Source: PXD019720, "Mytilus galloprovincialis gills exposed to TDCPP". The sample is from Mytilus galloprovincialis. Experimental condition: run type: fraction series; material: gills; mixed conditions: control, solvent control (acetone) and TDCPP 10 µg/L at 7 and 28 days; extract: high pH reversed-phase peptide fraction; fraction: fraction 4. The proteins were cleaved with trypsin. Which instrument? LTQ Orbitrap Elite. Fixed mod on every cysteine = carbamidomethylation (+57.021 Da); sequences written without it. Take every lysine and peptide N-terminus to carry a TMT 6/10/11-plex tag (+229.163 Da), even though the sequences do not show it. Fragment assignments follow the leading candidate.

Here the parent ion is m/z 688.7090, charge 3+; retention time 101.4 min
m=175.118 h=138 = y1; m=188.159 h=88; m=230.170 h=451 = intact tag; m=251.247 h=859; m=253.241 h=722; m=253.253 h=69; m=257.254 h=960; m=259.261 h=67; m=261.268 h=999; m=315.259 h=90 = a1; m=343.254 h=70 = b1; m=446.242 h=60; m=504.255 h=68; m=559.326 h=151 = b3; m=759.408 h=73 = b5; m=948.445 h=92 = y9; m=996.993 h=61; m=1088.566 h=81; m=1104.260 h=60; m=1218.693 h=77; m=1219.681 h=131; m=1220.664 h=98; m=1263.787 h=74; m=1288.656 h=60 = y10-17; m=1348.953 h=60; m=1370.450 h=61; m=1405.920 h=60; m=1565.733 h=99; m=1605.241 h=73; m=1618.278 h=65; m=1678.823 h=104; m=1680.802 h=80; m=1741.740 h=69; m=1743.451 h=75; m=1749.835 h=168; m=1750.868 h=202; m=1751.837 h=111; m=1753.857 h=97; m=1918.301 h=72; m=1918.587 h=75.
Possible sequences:
1. LSEAEKEFNAGGPTR [90%]
Molecular formula: C84[13C]8H148N22[15N]2O29 | Error: -0.1 ppm | Matched intensity: 16% | Source protein: Lissencephaly-1 homolog (MGAL_10B066324, A0A8B6GU85) | Organism: Mytilus galloprovincialis | Measured neutral mass: 2063.105 Da | Order not fixed by the main ion series: S2-E3, A4-E5, E7-T14